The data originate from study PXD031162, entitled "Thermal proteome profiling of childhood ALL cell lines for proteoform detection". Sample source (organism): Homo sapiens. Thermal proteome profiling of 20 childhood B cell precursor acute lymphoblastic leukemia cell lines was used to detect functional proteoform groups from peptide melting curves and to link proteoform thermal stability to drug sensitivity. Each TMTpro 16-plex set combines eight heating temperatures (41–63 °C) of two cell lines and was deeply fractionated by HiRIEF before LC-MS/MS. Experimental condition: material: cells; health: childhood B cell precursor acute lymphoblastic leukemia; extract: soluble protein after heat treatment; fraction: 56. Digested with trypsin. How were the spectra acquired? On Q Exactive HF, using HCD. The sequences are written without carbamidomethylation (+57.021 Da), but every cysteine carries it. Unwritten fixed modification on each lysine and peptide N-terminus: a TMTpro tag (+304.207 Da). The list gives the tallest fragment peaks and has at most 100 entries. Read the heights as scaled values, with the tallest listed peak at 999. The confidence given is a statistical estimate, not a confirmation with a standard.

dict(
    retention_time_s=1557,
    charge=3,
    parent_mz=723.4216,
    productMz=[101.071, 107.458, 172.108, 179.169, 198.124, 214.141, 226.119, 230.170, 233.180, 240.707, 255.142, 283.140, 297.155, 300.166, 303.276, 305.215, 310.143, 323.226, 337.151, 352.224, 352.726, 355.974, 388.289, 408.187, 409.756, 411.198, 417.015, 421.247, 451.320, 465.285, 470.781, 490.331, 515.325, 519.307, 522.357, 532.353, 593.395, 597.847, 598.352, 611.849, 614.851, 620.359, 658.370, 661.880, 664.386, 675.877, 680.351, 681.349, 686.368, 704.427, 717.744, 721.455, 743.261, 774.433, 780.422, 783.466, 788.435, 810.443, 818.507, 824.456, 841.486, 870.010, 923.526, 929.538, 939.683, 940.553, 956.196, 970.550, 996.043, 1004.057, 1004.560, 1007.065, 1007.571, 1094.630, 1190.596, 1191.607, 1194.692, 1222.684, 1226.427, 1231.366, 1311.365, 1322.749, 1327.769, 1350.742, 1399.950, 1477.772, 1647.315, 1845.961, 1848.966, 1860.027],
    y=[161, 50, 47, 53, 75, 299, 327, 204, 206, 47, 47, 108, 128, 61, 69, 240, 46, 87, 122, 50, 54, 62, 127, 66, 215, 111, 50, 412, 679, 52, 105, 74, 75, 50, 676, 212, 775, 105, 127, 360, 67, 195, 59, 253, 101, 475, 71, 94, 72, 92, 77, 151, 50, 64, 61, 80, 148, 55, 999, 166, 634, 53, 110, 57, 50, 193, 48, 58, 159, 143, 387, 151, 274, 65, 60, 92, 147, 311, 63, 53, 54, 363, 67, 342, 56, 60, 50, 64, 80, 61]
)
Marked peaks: y1 +K (451.320), y2 +A (522.357), y3 +A (593.395), y4 +Q (721.455), y5 +P (818.507), y5++ (409.756), y9++ (614.851), y10 +V (1327.769), y10++ (664.386), b2 +AR (532.353), b5 +PPD (841.486), b5++ (421.247), b6 +V (940.553), b6++ (470.781), b7++ +P (519.307), b8 +G (1094.630), b9 +Q (1222.684), b9++ (611.849), b10 +Q (1350.742), b10++ (675.877), b12++ +PQ (788.435), y4-NH3 (704.427), y6-NH3 (929.538), y13-NH3++ (810.443), b2-NH3 (515.325), b5-NH3 (824.456), b6-NH3 (923.526), a9 (1194.692), a10 (1322.749), p-NH3+++ (717.744), internal QP-CO (198.124), internal QP (226.119), internal PGQ (283.140), internal PQA (297.155), internal PPD (310.143), internal PGQQ (411.198), imm. Q (101.071), intact tag (305.215)
Best candidate: ARPPDVPGQQPQAAK, probability 99%
Calculated mass: 2167.2359 Da
Intensity explained: 65%
Bond coverage: 11 of 14
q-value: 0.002
Protein match: E3 ubiquitin-protein ligase ZFP91 (ZFP91, Q96JP5)
Location: 86-100
Species: Homo sapiens